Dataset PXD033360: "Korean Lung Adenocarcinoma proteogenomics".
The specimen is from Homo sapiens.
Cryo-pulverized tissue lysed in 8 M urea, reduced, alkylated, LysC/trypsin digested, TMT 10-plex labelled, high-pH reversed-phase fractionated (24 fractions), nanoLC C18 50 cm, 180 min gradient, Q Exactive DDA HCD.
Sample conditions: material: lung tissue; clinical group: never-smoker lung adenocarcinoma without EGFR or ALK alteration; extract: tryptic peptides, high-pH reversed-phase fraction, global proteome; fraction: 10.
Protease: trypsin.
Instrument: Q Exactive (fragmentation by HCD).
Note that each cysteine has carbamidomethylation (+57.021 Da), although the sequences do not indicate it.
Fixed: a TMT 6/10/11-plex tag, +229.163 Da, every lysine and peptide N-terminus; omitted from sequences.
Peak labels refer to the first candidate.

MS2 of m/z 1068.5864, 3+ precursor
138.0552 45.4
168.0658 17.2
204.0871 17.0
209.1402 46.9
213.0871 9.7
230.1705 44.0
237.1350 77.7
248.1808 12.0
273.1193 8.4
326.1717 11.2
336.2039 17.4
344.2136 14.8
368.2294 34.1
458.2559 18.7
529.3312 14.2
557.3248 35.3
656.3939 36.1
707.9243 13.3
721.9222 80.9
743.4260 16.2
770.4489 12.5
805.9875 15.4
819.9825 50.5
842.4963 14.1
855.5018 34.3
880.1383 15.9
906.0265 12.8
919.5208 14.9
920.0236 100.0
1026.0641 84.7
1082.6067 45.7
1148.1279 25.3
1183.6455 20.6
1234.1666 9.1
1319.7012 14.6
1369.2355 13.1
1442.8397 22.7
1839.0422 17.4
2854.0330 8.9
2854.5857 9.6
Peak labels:
b13++ 920.0236
b15++ 1026.0641
b9++ 721.9222
int. VH 237.1350
b11++ 819.9825
int. VH-CO 209.1402
b16++ 1082.6067
whole tag 230.1705
b4+ 656.3939
b3+ 557.3248
b12++ 855.5018
y3+ 368.2294
b17++ 1148.1279
b9+ 1442.8397
b18++ 1183.6455
b2+ 458.2559
b13+ 1839.0422
int. VVH 336.2039
b5+ 743.4260
b1+ 344.2136
b21++ 1319.7012
a3+ 529.3312
b6+ 842.4963
b22++ 1369.2355
b10++ 770.4489
int. EPV 326.1717
int. PD 213.0871
b19++ 1234.1666
int. TNG 273.1193
Shortlist:
  NNVVSVNKEPVAEPDIMATNGVVHVI, probability 0.99
Mods: only the fixed ones
Chemical formula: C135[13C]8H237N35[15N]2O43S
Theoretical neutral mass: 3202.7426 Da
Precursor error: -1.6 ppm
Share of listed intensity explained: 84%
Cleavages seen: 19 of 25
Protein match: Transforming growth factor-beta-induced protein ig-h3 (TGFBI, Q15582)
Peptide ends: one end was not made by the enzyme
Order not fixed by the main ion series: N7-E9, P14-D15, N20-G21, H24-I26